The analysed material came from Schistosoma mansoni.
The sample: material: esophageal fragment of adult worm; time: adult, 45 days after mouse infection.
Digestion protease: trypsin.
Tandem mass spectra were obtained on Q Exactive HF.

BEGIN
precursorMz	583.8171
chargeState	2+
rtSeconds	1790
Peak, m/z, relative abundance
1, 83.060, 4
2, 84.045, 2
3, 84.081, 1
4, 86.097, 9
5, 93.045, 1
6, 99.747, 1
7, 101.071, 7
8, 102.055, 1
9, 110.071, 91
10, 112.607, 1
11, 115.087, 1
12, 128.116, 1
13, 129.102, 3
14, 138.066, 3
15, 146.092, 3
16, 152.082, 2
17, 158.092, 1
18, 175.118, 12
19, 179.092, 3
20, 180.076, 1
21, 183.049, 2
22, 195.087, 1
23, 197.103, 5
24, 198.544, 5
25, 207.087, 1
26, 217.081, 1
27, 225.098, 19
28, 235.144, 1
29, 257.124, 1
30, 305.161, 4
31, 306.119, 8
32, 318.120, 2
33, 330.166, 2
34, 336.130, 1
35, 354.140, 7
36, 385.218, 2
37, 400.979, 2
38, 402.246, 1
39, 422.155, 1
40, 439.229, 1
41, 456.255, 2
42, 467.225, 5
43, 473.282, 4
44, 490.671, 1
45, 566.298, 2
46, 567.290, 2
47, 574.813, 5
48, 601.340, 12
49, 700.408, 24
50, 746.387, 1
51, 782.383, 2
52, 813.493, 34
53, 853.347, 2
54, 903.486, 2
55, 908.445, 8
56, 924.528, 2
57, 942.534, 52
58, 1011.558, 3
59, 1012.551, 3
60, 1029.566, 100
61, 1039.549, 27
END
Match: HSELVQANLR (very strong, 99%)
Chemical formula: C49H83N17O16
Explained intensity: 80%
Cleavages seen: 8 of 9
Protein: Beta'-coat protein (A0A3Q0KCM5)
Position in protein: 319-328
Taxon: Schistosoma mansoni
Peak identities:
84.05: imm. E-H2O
86.10: imm. L/I
101.07: imm. Q
102.06: imm. E
110.07: imm. H
158.09: y1-NH3
175.12: y1
197.10: a2
207.09: b2-H2O
217.08: int. SE
225.10: b2
330.17: int. SEL
336.13: b3-H2O
354.14: b3
385.22: y3-NH3
402.25: y3
439.23: a4
456.26: y4-NH3
467.23: b4
473.28: y4
566.30: b5
574.81: parent-H2O++
601.34: y5
700.41: y6
813.49: y7
924.53: y8-H2O
942.53: y8
1011.56: y9-H2O
1029.57: y9